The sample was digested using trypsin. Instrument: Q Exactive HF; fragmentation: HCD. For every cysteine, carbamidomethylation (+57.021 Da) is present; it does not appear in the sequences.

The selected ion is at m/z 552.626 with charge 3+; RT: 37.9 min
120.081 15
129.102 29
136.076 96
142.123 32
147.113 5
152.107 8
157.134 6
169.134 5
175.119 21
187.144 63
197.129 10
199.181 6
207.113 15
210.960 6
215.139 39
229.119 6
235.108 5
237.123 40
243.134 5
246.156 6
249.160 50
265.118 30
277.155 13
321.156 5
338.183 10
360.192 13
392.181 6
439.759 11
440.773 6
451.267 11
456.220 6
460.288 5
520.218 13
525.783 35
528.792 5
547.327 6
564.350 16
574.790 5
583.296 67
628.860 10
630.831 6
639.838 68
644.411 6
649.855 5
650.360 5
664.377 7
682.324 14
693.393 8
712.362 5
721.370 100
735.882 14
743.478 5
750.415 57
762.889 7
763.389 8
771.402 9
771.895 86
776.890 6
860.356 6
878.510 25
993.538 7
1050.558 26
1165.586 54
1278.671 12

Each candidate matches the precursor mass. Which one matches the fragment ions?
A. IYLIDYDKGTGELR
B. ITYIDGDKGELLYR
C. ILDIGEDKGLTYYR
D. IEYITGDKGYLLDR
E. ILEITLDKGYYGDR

B; ITYIDGDKGELLYR. b and y ions matched in the spectrum: 3 for A, 18 for B, 3 for C, 3 for D and 2 for E.

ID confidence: 0.99
Ions assigned: [(175.12, "y1"), (338.18, "y2"), (451.27, "y3"), (564.35, "y4"), (693.39, "y5"), (750.42, "y6"), (878.51, "y7"), (439.76, "y7++"), (993.54, "y8"), (1050.56, "y9"), (525.78, "y9++"), (1165.59, "y10"), (583.30, "y10++"), (1278.67, "y11"), (639.84, "y11++"), (721.37, "y12++"), (771.90, "y13++"), (215.14, "b2"), (321.16, "y2-NH3"), (547.33, "y4-NH3"), (630.83, "y11-H2O++"), (712.36, "y12-H2O++"), (762.89, "y13-H2O++"), (197.13, "b2-H2O"), (360.19, "b3-H2O"), (187.14, "a2"), (229.12, "internal-ID"), (237.12, "internal-TY-CO"), (243.13, "internal-EL"), (249.16, "internal-YI-CO"), (265.12, "internal-TY"), (277.16, "internal-YI"), (392.18, "internal-YID"), (136.08, "imm. Y"), (763.39, "y13-H2O++ isotope")]